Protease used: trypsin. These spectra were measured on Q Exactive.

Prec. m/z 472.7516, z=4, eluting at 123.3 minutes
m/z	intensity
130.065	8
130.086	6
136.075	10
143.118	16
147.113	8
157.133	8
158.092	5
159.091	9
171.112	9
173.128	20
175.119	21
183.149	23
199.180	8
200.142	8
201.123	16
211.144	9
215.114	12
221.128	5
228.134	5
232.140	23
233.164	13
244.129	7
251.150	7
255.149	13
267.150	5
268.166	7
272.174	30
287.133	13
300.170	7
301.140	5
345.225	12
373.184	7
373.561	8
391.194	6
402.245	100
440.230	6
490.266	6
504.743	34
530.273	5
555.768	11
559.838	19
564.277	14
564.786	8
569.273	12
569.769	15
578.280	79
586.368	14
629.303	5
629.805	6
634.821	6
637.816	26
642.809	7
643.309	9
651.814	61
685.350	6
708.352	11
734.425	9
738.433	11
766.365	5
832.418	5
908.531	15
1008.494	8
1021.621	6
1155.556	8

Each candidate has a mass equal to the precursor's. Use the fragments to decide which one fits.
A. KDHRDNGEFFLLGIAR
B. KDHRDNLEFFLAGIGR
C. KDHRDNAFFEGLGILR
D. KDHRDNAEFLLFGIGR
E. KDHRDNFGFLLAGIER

KDHRDNLEFFLAGIGR, option B. The number of matched b and y ions is 3 for A, 14 for B, 3 for C, 6 for D and 4 for E.

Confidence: 99%
Interpreted peaks: 143.118 int GI-CO, 158.092 y1-NH3, 171.112 int GI, 175.119 y1, 215.114 y2-NH3, 228.134 int NL, 232.140 y2, 244.129 b2, 345.225 y3, 402.245 y4, 440.230 b7^2+, 504.743 b8^2+, 569.273 b9-H2O^2+, 569.769 b9-NH3^2+, 578.280 b9^2+, 586.368 y6, 642.809 b10-H2O^2+, 643.309 b10-NH3^2+, 651.814 b10^2+, 708.352 b11^2+, 766.365 b6, 1008.494 b8, 1155.556 b9